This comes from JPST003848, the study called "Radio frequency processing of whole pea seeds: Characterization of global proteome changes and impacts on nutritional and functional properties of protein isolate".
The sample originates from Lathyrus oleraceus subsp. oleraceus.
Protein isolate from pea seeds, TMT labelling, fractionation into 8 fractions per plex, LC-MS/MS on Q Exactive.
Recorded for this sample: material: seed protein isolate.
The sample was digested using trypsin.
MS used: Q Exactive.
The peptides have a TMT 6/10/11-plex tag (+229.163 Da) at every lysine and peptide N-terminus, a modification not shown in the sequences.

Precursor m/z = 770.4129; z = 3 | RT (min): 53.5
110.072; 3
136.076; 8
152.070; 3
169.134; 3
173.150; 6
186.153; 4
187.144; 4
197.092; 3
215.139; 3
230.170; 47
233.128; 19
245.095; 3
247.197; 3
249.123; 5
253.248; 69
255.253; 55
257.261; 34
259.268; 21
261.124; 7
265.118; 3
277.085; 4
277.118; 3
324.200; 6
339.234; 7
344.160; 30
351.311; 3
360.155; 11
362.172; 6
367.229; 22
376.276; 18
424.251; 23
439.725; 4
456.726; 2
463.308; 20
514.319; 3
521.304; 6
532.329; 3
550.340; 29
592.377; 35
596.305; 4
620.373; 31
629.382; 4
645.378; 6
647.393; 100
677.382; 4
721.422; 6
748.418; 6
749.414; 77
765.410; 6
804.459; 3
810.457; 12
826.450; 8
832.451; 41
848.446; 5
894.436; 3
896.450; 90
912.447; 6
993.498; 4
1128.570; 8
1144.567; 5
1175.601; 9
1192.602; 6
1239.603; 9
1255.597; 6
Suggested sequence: HGPVEM[Dioxidation]PYTLLYPSSK
Chance of being right: 90%
Close rivals: nothing close
Modifications: dioxidation on M6
Elemental formula: C100[13C]8H167N21[15N]2O30S
Precursor mass error: -0.4 ppm
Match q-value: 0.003
Measured neutral mass: 2308.217 Da
Stretches of unproven order: P7-L11
Explained peaks: 110.072 [imm. H]; 136.076 [imm. Y]; 230.170 [cleaved tag]; 324.200 [y4++]; 339.234 [a1]; 344.160 [internal PYT-H2O]; 362.172 [internal PYT]; 367.229 [b1]; 376.276 [y1]; 424.251 [b2]; 456.726 [b6++]; 463.308 [y2]; 521.304 [b3]; 532.329 [y3-H2O]; 550.340 [y3]; 592.377 [a4]; 620.373 [b4]; 629.382 [y4-H2O]; 647.393 [y4]; 721.422 [a5]; 749.414 [b5]; 810.457 [y5]; 894.436 [b6-H2O]; 912.447 [b6]; 1255.597 [b9-H2O]